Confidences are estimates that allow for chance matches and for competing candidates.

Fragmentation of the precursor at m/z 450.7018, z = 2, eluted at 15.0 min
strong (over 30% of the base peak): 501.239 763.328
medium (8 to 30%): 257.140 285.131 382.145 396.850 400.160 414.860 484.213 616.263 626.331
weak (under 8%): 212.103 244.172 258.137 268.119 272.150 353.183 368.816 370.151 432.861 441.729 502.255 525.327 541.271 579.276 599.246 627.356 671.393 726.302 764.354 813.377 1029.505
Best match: HFDPNDR
Match probability: 98%
PTMs: none; Calculated mass: 899.3886 Da; Bonds covered: 3 of 6; Measured neutral mass: 899.389 Da; Residues the ladder does not order: P4-R7
Peak labels: internal PN 212.103, a2 257.140, b2 285.131, b3-H2O 382.145, b3 400.160, y4-NH3 484.213, y4 501.239, y5-NH3 599.246, y5 616.263, y6 763.328

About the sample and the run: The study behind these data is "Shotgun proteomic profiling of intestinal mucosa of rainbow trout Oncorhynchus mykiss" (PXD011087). The sample material stems from Oncorhynchus mykiss. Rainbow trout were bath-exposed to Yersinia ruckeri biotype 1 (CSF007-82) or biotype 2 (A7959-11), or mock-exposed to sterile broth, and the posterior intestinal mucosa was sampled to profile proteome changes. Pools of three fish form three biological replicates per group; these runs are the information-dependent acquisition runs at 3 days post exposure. Posterior intestinal mucosa scraped, pooled from 3 fish, lysed in urea/thiourea/CHAPS buffer, FASP digestion with trypsin/Lys-C, iRT peptides spiked; microflow C18 LC on TripleTOF 5600+, information-dependent acquisition (Top-40) for library, SWATH for quantification. Conditions of this sample: material: posterior intestinal mucosa; treatment: Yersinia ruckeri biotype 1 (CSF007-82) bath exposure; time: 3 days post exposure; extract: FASP tryptic digest. The peptides come from proteins digested with trypsin. Source instrument: TripleTOF 5600.